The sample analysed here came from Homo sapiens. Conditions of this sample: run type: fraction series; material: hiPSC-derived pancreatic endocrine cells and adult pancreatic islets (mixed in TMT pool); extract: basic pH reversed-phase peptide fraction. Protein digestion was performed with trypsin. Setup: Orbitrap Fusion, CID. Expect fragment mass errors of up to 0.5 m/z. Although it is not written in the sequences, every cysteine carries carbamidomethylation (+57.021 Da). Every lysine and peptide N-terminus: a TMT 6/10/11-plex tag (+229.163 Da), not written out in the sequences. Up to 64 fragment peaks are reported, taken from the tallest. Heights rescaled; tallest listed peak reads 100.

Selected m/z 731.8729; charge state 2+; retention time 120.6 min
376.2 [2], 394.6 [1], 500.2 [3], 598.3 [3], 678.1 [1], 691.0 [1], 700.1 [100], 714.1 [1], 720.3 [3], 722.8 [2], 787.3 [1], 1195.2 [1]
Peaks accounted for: -
Best candidate: M[Oxidation]GFGFLSMTAR - tentative, 55% / MGFGFLSM[Oxidation]TAR - doubtful, 5%